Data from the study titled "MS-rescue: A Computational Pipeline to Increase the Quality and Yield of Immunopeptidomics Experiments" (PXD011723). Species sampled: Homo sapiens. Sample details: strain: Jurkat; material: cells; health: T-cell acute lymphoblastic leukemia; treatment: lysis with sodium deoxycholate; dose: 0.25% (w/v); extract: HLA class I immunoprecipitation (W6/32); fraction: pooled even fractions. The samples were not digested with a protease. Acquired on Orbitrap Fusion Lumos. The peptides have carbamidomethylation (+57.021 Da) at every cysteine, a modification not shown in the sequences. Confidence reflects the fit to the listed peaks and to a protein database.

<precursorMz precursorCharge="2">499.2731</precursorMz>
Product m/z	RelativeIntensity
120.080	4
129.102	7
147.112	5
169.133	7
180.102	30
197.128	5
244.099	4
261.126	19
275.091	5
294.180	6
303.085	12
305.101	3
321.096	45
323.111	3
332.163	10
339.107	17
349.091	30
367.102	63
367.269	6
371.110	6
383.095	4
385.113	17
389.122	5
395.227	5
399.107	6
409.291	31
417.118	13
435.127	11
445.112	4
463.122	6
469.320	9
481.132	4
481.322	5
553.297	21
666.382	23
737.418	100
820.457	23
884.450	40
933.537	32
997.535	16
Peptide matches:
1. LM(+15.99)AISATFK [0.99]
Modified residues: oxidation on M2; Molecular formula: C45H76N10O13S; Theoretical neutral mass: 996.5314 Da; Error: +0.2 ppm; Backbone bonds with an ion: 7 of 8; Measured neutral mass: 996.532 Da
Matched peaks:
m/z 147.112: y1
m/z 294.180: y2
m/z 395.227: y3
m/z 553.297: y5
m/z 666.382: y6
m/z 737.418: y7
m/z 884.450: y8
m/z 261.126: b2
m/z 332.163: b3
m/z 129.102: y1-H2O
m/z 820.457: y8-CH4SO
m/z 197.128: b2-CH4SO
m/z 997.535: p
m/z 120.080: imm(F)